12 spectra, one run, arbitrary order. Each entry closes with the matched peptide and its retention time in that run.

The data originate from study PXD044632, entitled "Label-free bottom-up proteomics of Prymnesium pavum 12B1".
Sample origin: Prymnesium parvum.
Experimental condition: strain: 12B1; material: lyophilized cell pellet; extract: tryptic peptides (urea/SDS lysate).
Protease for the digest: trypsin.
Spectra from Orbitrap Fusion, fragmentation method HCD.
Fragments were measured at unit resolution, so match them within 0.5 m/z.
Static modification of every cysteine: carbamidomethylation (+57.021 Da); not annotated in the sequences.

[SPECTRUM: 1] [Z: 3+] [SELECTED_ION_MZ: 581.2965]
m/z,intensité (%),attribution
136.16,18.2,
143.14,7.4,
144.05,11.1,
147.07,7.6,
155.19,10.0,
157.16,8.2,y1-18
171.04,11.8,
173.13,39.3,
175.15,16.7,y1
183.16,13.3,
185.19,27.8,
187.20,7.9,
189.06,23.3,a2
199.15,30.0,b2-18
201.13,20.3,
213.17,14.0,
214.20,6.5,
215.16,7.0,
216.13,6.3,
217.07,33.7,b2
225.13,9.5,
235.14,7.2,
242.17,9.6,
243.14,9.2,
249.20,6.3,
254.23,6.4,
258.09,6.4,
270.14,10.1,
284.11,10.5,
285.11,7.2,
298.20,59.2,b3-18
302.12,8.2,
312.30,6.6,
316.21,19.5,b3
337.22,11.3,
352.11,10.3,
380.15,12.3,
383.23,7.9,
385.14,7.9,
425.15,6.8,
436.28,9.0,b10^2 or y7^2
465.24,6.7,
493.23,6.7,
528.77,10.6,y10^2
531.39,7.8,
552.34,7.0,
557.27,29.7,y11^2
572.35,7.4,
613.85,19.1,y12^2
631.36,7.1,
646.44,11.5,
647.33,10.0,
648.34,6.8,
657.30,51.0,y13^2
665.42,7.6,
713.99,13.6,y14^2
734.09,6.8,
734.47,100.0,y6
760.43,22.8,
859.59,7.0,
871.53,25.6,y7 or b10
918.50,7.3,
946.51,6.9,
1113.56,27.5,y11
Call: DTVLSLGGGAHPSEVFR
Match confidence: confident
Recorded at 81.7 min

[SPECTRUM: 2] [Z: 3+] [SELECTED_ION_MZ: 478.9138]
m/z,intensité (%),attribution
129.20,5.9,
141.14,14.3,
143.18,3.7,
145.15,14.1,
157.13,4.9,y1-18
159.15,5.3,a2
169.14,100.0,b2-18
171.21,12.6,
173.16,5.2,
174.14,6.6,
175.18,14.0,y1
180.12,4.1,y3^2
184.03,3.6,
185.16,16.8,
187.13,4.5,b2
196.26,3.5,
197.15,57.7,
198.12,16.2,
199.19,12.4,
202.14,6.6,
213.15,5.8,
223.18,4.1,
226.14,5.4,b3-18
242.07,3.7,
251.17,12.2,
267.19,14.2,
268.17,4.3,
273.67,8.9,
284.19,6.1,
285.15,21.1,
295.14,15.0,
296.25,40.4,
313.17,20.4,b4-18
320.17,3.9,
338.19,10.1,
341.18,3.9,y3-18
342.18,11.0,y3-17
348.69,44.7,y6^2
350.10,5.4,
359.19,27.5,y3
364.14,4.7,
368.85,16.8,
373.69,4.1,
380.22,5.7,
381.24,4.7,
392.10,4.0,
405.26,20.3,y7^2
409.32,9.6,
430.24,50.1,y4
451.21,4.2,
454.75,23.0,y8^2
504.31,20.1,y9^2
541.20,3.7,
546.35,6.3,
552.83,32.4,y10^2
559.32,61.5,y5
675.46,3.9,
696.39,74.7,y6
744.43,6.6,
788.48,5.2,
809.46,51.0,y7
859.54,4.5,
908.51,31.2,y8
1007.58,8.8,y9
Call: EGGSPVVLHEAPSR
Match confidence: confident
Recorded at 37.2 min

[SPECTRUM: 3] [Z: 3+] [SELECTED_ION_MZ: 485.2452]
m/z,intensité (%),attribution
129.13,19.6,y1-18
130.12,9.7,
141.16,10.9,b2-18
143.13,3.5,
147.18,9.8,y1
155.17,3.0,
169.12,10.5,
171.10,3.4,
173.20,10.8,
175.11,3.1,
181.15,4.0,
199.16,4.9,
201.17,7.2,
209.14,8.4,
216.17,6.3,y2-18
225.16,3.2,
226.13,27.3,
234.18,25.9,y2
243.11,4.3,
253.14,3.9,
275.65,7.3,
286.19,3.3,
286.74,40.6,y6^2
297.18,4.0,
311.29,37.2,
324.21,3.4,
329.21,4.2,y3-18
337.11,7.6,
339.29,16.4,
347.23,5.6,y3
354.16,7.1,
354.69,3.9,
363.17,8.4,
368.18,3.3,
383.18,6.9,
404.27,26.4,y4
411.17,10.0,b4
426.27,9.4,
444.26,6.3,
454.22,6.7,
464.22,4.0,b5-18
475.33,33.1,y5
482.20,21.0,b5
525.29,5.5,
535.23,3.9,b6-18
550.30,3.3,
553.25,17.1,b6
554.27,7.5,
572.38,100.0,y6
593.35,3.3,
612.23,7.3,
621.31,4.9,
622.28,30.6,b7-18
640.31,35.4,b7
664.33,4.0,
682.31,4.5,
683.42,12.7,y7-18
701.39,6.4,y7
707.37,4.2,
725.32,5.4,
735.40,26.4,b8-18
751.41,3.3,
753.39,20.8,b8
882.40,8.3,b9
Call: GTDHAASLEPAGLSK
Match confidence: confident
Recorded at 40.3 min

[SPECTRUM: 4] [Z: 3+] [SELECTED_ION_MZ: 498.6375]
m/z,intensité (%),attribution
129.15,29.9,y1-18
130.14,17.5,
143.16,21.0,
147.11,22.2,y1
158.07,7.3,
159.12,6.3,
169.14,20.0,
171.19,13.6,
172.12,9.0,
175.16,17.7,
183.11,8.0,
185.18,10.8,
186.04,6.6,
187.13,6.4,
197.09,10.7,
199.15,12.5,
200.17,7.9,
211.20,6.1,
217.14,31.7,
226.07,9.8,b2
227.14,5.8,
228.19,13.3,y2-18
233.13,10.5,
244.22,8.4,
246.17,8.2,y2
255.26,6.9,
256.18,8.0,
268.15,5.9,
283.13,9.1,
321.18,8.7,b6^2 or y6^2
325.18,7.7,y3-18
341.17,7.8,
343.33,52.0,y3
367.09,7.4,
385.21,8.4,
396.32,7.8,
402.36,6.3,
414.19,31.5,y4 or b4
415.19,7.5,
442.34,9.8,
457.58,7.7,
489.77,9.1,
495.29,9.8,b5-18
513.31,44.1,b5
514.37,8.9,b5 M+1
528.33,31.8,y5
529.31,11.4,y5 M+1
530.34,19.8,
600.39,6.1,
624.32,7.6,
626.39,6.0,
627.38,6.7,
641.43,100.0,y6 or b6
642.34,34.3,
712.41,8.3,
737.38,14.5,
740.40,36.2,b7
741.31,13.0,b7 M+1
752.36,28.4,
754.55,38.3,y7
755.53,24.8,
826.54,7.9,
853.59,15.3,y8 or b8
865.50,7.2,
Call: KPSTVQVILNAPVK
Match confidence: confident
Recorded at 63.0 min

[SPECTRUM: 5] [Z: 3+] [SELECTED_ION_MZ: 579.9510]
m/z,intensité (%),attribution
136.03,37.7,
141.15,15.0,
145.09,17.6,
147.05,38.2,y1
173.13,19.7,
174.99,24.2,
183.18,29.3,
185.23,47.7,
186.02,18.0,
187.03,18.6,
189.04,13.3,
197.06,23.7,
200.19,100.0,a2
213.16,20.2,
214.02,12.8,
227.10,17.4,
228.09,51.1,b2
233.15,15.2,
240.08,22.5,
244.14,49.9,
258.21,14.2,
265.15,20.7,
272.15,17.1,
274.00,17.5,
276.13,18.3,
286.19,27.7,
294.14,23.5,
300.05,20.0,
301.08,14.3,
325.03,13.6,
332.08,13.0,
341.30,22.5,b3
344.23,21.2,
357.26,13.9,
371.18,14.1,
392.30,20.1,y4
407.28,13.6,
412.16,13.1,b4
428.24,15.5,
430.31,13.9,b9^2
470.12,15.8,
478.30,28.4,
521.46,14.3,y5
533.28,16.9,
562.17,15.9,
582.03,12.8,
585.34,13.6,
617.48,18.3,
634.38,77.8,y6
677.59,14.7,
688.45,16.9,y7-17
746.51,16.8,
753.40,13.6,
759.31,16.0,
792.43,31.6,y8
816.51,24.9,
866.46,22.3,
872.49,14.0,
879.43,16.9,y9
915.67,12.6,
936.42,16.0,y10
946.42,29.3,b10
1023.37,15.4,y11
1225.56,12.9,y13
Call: NLIATSDSGSSAIESGTK
Match confidence: confident
Recorded at 57.5 min

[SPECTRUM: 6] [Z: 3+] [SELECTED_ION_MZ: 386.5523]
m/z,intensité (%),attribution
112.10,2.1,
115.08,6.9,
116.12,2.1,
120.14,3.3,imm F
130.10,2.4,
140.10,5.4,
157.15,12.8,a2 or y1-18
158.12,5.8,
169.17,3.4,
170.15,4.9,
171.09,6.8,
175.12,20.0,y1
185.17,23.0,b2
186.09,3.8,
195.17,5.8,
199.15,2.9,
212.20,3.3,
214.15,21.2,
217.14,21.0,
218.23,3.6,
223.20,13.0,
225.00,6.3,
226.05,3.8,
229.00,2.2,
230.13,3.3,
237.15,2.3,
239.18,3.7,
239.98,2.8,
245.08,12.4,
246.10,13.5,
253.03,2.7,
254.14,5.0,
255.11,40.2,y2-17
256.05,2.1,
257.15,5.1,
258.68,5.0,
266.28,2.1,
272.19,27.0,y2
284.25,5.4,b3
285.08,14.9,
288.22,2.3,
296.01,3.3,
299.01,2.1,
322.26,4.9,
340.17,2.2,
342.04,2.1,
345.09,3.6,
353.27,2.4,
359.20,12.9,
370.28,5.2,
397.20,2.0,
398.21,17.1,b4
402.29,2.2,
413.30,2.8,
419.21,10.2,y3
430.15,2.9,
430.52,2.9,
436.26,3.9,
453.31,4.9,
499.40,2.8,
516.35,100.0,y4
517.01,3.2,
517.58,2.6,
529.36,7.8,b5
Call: LAVNMIPFPR
Match confidence: confident
Recorded at 95.5 min

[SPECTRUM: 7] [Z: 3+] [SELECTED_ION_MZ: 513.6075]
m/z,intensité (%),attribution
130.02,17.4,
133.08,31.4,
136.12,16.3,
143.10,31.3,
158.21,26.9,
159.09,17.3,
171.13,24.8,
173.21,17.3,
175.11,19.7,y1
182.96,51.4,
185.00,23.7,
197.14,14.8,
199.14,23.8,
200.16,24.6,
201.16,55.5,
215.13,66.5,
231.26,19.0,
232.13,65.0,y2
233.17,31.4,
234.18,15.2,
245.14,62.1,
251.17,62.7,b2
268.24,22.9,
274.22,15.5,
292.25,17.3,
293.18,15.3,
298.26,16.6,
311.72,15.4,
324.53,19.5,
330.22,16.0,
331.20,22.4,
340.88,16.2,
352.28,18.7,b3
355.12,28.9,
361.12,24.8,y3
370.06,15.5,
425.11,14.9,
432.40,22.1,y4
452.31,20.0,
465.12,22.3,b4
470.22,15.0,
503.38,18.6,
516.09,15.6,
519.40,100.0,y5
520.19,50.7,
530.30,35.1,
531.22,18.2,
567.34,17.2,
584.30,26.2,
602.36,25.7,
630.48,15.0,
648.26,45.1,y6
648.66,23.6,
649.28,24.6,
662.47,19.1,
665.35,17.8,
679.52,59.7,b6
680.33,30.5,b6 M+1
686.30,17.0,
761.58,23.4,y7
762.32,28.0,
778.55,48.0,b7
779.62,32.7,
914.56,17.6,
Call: LHTLVDVLESAEGR
Match confidence: confident
Recorded at 96.5 min

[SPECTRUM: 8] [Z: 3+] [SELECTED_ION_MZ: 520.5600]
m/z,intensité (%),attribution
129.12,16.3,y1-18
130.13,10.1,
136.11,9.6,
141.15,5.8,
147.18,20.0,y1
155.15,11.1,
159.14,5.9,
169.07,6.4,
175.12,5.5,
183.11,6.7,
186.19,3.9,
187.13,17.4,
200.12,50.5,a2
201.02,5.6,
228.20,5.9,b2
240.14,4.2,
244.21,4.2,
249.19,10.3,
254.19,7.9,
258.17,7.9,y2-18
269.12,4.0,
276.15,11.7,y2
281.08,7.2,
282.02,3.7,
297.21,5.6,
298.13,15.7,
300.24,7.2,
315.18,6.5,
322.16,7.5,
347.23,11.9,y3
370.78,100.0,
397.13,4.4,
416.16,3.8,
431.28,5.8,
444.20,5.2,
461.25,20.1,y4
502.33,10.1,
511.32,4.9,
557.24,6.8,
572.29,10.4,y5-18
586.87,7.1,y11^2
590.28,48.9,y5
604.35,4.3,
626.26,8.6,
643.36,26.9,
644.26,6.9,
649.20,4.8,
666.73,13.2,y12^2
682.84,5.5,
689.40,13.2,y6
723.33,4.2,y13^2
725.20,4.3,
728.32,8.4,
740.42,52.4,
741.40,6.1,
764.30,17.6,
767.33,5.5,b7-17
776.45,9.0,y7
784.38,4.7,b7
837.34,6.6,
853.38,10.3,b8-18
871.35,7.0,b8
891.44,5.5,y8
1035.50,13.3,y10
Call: NICHGSDSVENAEK
Match confidence: confident
Recorded at 20.9 min

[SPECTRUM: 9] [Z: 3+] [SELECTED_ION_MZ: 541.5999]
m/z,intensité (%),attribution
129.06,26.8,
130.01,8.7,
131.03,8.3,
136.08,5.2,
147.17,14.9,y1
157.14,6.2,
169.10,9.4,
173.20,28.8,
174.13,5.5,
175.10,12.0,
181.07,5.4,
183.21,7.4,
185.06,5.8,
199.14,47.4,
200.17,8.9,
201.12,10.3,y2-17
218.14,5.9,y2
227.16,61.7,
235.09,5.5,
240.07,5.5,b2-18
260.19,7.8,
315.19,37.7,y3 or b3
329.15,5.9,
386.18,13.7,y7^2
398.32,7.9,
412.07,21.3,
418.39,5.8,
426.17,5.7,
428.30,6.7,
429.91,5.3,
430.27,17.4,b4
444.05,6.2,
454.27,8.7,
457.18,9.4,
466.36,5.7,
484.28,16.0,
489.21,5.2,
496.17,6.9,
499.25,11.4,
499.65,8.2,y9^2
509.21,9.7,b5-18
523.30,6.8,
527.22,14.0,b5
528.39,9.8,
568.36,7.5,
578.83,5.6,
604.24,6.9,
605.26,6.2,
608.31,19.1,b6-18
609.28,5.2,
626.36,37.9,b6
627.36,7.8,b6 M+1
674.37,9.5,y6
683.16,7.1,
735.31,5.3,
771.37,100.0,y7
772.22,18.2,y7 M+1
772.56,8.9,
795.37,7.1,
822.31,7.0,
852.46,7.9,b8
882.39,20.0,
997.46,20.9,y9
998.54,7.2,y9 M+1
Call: EKGDPVPEPTEEPAK
Match confidence: confident
Recorded at 33.9 min

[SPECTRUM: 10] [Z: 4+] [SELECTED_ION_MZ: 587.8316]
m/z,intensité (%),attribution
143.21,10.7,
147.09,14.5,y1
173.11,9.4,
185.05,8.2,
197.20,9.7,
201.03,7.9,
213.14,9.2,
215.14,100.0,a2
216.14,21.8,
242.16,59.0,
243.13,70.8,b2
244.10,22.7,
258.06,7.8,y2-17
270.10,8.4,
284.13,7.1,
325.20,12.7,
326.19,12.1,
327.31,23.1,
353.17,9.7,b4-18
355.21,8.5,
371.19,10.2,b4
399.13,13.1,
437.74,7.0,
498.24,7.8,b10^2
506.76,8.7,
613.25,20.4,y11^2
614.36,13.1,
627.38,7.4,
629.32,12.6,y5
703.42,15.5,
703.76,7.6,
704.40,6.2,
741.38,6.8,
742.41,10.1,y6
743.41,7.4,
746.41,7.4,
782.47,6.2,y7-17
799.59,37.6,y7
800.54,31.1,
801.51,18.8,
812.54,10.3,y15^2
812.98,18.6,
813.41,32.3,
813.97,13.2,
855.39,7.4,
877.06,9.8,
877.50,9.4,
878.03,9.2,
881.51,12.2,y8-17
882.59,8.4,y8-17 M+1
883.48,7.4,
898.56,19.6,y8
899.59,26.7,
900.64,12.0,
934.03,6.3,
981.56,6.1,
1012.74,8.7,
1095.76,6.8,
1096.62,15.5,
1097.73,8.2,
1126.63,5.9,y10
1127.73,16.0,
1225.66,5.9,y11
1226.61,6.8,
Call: IEAGIIKPGDEVDIVGIRPTQK
Match confidence: confident
Recorded at 81.2 min

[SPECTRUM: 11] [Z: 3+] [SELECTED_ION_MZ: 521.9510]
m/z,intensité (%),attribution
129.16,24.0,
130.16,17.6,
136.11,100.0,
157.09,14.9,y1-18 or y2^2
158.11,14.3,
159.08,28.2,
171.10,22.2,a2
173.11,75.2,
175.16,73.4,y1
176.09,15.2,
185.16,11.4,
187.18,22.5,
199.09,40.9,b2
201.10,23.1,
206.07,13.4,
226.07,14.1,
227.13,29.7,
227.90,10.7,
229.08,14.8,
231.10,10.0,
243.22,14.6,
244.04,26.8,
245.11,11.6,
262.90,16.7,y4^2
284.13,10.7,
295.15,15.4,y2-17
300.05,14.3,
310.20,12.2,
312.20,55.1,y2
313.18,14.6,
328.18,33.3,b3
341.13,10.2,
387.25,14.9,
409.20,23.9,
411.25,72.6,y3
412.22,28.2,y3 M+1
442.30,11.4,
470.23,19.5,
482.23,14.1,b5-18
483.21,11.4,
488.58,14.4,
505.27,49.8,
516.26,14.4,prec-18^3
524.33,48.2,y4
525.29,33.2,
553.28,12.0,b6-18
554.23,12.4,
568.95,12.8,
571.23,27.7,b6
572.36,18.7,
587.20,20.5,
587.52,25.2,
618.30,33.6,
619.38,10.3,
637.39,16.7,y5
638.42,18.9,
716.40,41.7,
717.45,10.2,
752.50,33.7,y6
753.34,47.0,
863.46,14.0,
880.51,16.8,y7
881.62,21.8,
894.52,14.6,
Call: TPETAALQDLLVHR
Match confidence: confident
Recorded at 90.7 min

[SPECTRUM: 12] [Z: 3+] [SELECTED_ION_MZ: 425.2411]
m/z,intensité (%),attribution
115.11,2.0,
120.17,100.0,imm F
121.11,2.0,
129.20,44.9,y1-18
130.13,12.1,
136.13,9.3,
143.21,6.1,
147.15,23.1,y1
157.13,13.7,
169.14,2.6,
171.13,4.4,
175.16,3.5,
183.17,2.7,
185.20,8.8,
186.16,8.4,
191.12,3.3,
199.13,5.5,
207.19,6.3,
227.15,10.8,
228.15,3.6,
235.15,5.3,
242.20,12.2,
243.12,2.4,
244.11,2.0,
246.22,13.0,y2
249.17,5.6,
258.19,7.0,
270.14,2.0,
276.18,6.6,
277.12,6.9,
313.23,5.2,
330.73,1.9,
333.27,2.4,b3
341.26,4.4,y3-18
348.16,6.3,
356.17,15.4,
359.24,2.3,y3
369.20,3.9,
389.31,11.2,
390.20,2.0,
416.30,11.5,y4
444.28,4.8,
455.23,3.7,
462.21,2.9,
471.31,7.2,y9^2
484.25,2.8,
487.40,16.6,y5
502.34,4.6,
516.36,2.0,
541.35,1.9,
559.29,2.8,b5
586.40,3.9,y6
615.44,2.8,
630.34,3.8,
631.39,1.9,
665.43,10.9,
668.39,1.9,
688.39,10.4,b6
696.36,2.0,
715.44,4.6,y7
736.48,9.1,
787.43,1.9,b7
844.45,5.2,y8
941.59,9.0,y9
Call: FGKPEEVAGLVK
Match confidence: confident
Recorded at 60.1 min